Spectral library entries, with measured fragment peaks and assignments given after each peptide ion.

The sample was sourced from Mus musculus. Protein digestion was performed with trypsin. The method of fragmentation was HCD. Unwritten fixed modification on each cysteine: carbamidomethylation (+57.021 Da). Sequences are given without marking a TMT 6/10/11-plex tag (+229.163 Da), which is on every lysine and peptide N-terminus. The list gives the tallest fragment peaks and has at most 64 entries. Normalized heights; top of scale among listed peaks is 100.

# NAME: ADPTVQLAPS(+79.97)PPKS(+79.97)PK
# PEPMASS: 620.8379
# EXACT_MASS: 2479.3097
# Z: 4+
m/z:101.072; intensity:27; ann:imm Q
m/z:110.072; intensity:9
m/z:117.103; intensity:5
m/z:120.081; intensity:4
m/z:167.082; intensity:34
m/z:173.150; intensity:6
m/z:176.160; intensity:4
m/z:195.077; intensity:14
m/z:197.129; intensity:4
m/z:214.156; intensity:4
m/z:228.135; intensity:13; ann:internal VQ
m/z:230.171; intensity:45; ann:intact tag
m/z:238.119; intensity:4
m/z:264.135; intensity:5
m/z:265.059; intensity:4; ann:internal PS(+79.97)
m/z:273.213; intensity:4; ann:a1
m/z:284.669; intensity:14
m/z:293.674; intensity:4
m/z:298.666; intensity:14
m/z:301.208; intensity:7; ann:b1
m/z:334.203; intensity:5
m/z:348.201; intensity:25
m/z:365.243; intensity:10
m/z:376.277; intensity:13; ann:y1
m/z:386.260; intensity:4
m/z:397.903; intensity:10; ann:y6^3
m/z:416.235; intensity:73; ann:b2
m/z:450.308; intensity:8; ann:y4-98^2
m/z:455.320; intensity:7; ann:y2-18
m/z:473.330; intensity:45; ann:y2
m/z:498.836; intensity:37; ann:y5-98^2
m/z:507.840; intensity:7
m/z:513.288; intensity:7; ann:b3
m/z:524.341; intensity:4
m/z:542.351; intensity:6; ann:y3-98
m/z:547.362; intensity:67; ann:y6-98^2
m/z:547.827; intensity:7; ann:y5^2
m/z:556.367; intensity:21
m/z:570.308; intensity:10
m/z:572.364; intensity:4
m/z:572.869; intensity:4
m/z:581.872; intensity:11
m/z:586.341; intensity:9; ann:a4
m/z:590.878; intensity:6
m/z:595.368; intensity:5
m/z:595.870; intensity:100
m/z:596.321; intensity:38; ann:b4-18
m/z:604.875; intensity:36
m/z:614.337; intensity:62; ann:b4
m/z:630.399; intensity:27
m/z:635.852; intensity:4
m/z:639.404; intensity:14
m/z:644.858; intensity:17
m/z:661.727; intensity:5
m/z:669.380; intensity:4
m/z:679.385; intensity:6; ann:y8-98^2
m/z:685.411; intensity:14; ann:a5
m/z:713.405; intensity:43; ann:b5
m/z:718.407; intensity:11
m/z:730.430; intensity:4
m/z:787.470; intensity:3
m/z:813.470; intensity:5; ann:a6
m/z:841.464; intensity:44; ann:b6
m/z:954.548; intensity:5; ann:b7
END
Assignment confidence: 0.99

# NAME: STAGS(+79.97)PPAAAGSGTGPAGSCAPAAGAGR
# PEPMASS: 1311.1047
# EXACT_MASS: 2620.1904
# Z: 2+
m/z:173.151; intensity:3
m/z:175.119; intensity:4; ann:y1
m/z:176.161; intensity:3
m/z:221.411; intensity:3
m/z:230.171; intensity:35; ann:intact tag
m/z:232.140; intensity:4; ann:y2
m/z:240.134; intensity:3; ann:internal PAA
m/z:289.208; intensity:4; ann:a1
m/z:317.203; intensity:15; ann:b1
m/z:360.200; intensity:5; ann:y4
m/z:390.255; intensity:5; ann:a2
m/z:400.241; intensity:4; ann:b2-18
m/z:418.251; intensity:17; ann:b2
m/z:461.293; intensity:5; ann:a3
m/z:489.289; intensity:14; ann:b3
m/z:546.309; intensity:23; ann:b4
m/z:582.302; intensity:3; ann:y7-17
m/z:587.336; intensity:4
m/z:597.320; intensity:4
m/z:599.327; intensity:22; ann:y7
m/z:605.348; intensity:5
m/z:615.283; intensity:5
m/z:615.332; intensity:100; ann:b5-98
m/z:633.343; intensity:16
m/z:670.363; intensity:10; ann:y8
m/z:684.391; intensity:6
m/z:712.383; intensity:15; ann:b6-98
m/z:830.394; intensity:4; ann:y9
m/z:852.479; intensity:5
m/z:880.476; intensity:10; ann:b8-98
m/z:951.510; intensity:10; ann:b9-98
m/z:954.956; intensity:11; ann:y23^2
m/z:974.448; intensity:4; ann:y11
m/z:1142.533; intensity:4; ann:y13
m/z:1199.558; intensity:13; ann:y14
m/z:1253.113; intensity:5
m/z:1262.117; intensity:40; ann:precursor-98^2
m/z:1271.122; intensity:10
m/z:1357.629; intensity:10; ann:y16
m/z:1444.656; intensity:9; ann:y17
m/z:1501.690; intensity:20; ann:y18
m/z:1572.726; intensity:19; ann:y19
m/z:1643.744; intensity:12; ann:y20
m/z:1811.853; intensity:25; ann:y22
m/z:1891.862; intensity:4; ann:y23-17
m/z:1908.907; intensity:60; ann:y23
m/z:1977.930; intensity:4; ann:y24-98
m/z:2294.032; intensity:4
END
Assignment confidence: 0.99

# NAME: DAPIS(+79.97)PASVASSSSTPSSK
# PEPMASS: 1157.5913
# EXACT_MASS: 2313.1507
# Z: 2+
m/z:110.072; intensity:7
m/z:121.029; intensity:5
m/z:138.055; intensity:100
m/z:141.103; intensity:2
m/z:144.066; intensity:11
m/z:167.034; intensity:6
m/z:167.082; intensity:2
m/z:168.066; intensity:39
m/z:173.150; intensity:5
m/z:175.120; intensity:2
m/z:176.160; intensity:6
m/z:186.077; intensity:18
m/z:188.160; intensity:2
m/z:197.045; intensity:5
m/z:204.087; intensity:50
m/z:221.194; intensity:2
m/z:230.171; intensity:49; ann:intact tag
m/z:238.119; intensity:5
m/z:248.181; intensity:8
m/z:273.213; intensity:8
m/z:274.093; intensity:16
m/z:345.177; intensity:2; ann:internal SVAS
m/z:345.198; intensity:41; ann:b1
m/z:366.141; intensity:6
m/z:376.277; intensity:16; ann:y1
m/z:388.240; intensity:20; ann:a2
m/z:416.235; intensity:35; ann:b2
m/z:463.309; intensity:11; ann:y2
m/z:469.301; intensity:2
m/z:513.289; intensity:9; ann:b3
m/z:550.341; intensity:2; ann:y3
m/z:598.380; intensity:9; ann:a4
m/z:626.373; intensity:10; ann:b4
m/z:647.395; intensity:42; ann:y4
m/z:695.395; intensity:33; ann:b5-98
m/z:713.406; intensity:5
m/z:748.441; intensity:8; ann:y5
m/z:792.445; intensity:2; ann:b6-98
m/z:835.478; intensity:3; ann:y6
m/z:863.484; intensity:2; ann:b7-98
m/z:864.483; intensity:3
m/z:901.487; intensity:4
m/z:922.508; intensity:6; ann:y7
m/z:950.517; intensity:5; ann:b8-98
m/z:961.463; intensity:2; ann:b7
m/z:1009.535; intensity:6; ann:y8
m/z:1016.484; intensity:2
m/z:1049.586; intensity:3; ann:b9-98
m/z:1068.613; intensity:2
m/z:1091.087; intensity:5
m/z:1096.570; intensity:6; ann:y9
m/z:1097.570; intensity:7; ann:y9 13C
m/z:1100.087; intensity:6
m/z:1109.099; intensity:44
m/z:1118.100; intensity:10
m/z:1167.603; intensity:7; ann:y10
m/z:1168.611; intensity:8; ann:y10 13C
m/z:1353.697; intensity:2; ann:y12
m/z:1354.707; intensity:6
m/z:1474.655; intensity:2
m/z:1521.791; intensity:5; ann:y14
m/z:1522.815; intensity:8
m/z:1801.948; intensity:5
m/z:2060.067; intensity:3
END
Assignment confidence: 0.99